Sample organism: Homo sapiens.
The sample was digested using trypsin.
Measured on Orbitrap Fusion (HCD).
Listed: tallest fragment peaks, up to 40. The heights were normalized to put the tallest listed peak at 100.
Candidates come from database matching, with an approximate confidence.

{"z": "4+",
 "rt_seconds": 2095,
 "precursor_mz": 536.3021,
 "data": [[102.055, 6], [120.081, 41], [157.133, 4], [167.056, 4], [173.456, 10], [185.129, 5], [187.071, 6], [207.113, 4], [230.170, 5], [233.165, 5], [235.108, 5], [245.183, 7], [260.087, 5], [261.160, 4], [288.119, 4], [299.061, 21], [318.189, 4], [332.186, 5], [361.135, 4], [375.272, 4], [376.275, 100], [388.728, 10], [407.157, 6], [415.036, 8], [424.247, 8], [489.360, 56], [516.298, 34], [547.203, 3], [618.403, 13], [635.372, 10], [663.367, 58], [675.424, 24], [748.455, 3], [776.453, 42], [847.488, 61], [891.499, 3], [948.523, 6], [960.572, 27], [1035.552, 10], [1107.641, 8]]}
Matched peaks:
m/z 102.055: immonium E
m/z 120.081: immonium F
m/z 157.133: int. LA-28
m/z 185.129: int. LA
m/z 187.071: int. GE
m/z 207.113: int. FS-28
m/z 230.170: cleaved tag
m/z 233.165: int. FL-28
m/z 235.108: int. FS
m/z 245.183: y2^2
m/z 260.087: int. SGD
m/z 261.160: int. FL
m/z 288.119: int. TGE
m/z 361.135: int. SGDT
m/z 376.275: y1
m/z 407.157: int. FSGD
m/z 489.360: y2
m/z 516.298: b3
m/z 618.403: y3
m/z 635.372: a4
m/z 663.367: b4
m/z 675.424: y4
m/z 748.455: a5
m/z 776.453: b5
m/z 847.488: b6
m/z 891.499: y6
m/z 948.523: y7
m/z 960.572: b7
m/z 1035.552: y8
m/z 1107.641: b8
Best hit: (tmt)-TQGFLALFSGDTGEIK(tmt), probability 99%
Molecular formula: C92[13C]8H158N20[15N]2O29
Error: +0.9 ppm
Intensity explained: 88%
Source protein: RuvB-like 2 (RUVBL2, Q9Y230)
Location: 254-269
Precursor neutral mass: 2141.179 Da
Order taken from the database: T1-G3, D11-T12